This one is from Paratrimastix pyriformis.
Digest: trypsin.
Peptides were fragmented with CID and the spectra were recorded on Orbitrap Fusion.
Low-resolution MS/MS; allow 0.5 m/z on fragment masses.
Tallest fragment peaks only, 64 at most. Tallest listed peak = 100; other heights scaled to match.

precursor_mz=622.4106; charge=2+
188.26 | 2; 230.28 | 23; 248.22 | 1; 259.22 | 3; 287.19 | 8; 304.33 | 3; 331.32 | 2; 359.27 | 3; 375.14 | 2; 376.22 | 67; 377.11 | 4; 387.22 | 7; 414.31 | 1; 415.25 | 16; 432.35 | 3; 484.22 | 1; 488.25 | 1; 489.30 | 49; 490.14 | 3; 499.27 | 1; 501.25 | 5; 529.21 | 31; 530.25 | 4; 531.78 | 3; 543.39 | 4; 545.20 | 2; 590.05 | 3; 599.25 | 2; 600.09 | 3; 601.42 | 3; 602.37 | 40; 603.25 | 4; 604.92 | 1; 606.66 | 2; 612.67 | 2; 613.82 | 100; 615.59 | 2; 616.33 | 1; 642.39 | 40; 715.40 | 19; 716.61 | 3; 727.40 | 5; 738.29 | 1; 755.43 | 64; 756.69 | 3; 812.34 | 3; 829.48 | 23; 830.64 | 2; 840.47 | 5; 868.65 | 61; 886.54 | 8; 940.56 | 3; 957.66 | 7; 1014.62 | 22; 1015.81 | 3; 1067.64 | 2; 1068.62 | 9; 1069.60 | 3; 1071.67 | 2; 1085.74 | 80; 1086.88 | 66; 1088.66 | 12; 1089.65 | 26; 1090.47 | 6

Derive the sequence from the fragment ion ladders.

A precursor at m/z 622.4106 with charge 2+ means a neutral mass of 1242.807 Da.

y ladder, read from the C-terminal end, beginning with water plus a proton (19.018):
y1 376.22: +357.20 = K(+229.16)
y2 489.30: +113.08 = L/I
y3 602.37: +113.07 = L/I
y4 715.40: +113.03 = L/I
y5 829.48: +114.08 = N
y6 957.66: +128.18 = Q
Gap from the last y ion to MH+: 286.15 = G with the terminal +229.16

From a start of one proton (1.007), the b ions read from the N-terminal end:
b1 287.19: +286.18 = G with the terminal +229.16
b2 415.25: +128.06 = Q
b3 529.21: +113.96 = N
b4 642.39: +113.18 = L/I
b5 755.43: +113.04 = L/I
b6 868.65: +113.22 = L/I
Spacing between the final b ion and MH+ minus water: 357.15 = K(+229.16)

The matching sequence is (+229.16)-GQNLLIK(+229.16), which has a calculated mass of 1242.807 Da. The steps do not tell L from I, so the letters chosen there are not shown by the ladders.

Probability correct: 0.99
What each peak is: 376.22 is y1 | 489.30 is y2 | 602.37 is y3 | 715.40 is y4 | 829.48 is y5 | 957.66 is y6 | 287.19 is b1 | 415.25 is b2 | 529.21 is b3 | 642.39 is b4 | 755.43 is b5 | 868.65 is b6 | 359.27 is y1-NH3 | 940.56 is y6-NH3 | 259.22 is a1 | 387.22 is a2 | 501.25 is a3 | 727.40 is a5 | 840.47 is a6 | 613.82 is precursor-H2O++ | 377.11 is y1 isotope | 490.14 is y2 isotope | 530.25 is b3 isotope | 603.25 is y3 isotope | 830.64 is y5 isotope